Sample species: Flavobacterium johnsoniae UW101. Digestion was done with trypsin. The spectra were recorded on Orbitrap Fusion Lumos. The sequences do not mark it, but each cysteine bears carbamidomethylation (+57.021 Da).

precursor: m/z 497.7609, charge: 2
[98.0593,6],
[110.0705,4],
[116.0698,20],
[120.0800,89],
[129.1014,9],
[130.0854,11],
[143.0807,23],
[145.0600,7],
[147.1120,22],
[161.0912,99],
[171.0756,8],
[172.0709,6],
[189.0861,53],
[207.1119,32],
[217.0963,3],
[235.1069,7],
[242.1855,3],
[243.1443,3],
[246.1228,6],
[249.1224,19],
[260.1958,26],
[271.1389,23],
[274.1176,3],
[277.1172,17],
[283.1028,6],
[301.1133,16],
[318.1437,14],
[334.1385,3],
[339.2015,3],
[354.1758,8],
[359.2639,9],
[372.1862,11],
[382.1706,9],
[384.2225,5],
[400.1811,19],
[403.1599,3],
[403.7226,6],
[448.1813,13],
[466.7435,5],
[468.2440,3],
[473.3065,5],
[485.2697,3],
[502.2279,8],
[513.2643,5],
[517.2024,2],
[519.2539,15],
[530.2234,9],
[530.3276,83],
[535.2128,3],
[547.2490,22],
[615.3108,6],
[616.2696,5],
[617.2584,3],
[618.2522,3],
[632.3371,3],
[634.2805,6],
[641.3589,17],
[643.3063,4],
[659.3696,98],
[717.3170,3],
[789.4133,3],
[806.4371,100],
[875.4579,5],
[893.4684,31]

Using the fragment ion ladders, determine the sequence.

With m/z 497.7609 and charge 2+, the precursor has a neutral mass of 993.507 Da.

y series (read from the C-terminus; start 19.018, water plus a proton):
y1 147.1120: +128.0942 = K
y2 260.1958: +113.0838 = L/I
y3 359.2639: +99.0681 = V
y4 473.3065: +114.0426 = N
y5 530.3276: +57.0211 = G
y6 659.3696: +129.0420 = E
y7 806.4371: +147.0675 = F
y8 893.4684: +87.0313 = S
How far from the last y ion to MH+? 101.05 = T

The matched sequence, TSFEGNVIK, has a theoretical mass of 993.513 Da. Telling L from I takes more than these masses.

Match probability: 0.99
Ions assigned:
806.4371  y7
161.0912  a2
659.3696  y6
120.0800  imm F
530.3276  y5
189.0861  b2
207.1119  internal-SF-28
893.4684  y8
260.1958  y2
271.1389  internal-GNV
147.1120  y1
400.1811  internal-EGNV
249.1224  internal-FE-28
641.3589  y6-18
277.1172  internal-FE
301.1133  internal-EGN
318.1437  b3-18
448.1813  internal-FEGN
130.0854  y1-17
359.2639  y3
129.1014  y1-18
171.0756  b2-18
235.1069  internal-SF
283.1028  internal-EGN-18
403.7226  y7(2+)
172.0709  internal-GN
473.3065  y4
384.2225  internal-GNVI
875.4579  y8-18
242.1855  y2-18
618.2522  b6-18
789.4133  y7-17
217.0963  internal-SF-18
717.3170  b7-18
334.1385  internal-FEG